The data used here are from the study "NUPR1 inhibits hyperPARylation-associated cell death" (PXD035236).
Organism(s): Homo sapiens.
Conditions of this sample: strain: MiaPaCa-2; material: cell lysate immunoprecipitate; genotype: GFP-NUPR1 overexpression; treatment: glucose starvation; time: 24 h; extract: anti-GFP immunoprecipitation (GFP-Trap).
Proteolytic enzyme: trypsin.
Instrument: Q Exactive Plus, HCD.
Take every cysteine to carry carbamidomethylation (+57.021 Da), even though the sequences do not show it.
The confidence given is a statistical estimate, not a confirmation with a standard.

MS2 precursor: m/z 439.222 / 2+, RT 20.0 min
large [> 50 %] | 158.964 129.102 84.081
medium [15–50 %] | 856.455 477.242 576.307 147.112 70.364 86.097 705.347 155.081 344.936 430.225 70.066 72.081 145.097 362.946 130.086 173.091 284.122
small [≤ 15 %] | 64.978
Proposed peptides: {"ATEVSSQR": "90%"}
Modifications: none
Elemental formula: C34H60N12O15
Calculated monoisotopic mass: 876.4301 Da
Explained intensity: 34%
Cleavages seen: 3 of 7
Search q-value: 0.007
Protein: High affinity cAMP-specific and IBMX-insensitive 3',5'-cyclic phosphodiesterase 8A (PDE8A, O60658)
Stretches of unproven order: A1-T2, S5-R8
Peak labels: 72.081 is V immonium, 145.097 is a2, 155.081 is b2-H2O, 173.091 is b2, 284.122 is b3-H2O, 430.225 is prec-H2O++, 477.242 is y4, 576.307 is y5, 705.347 is y6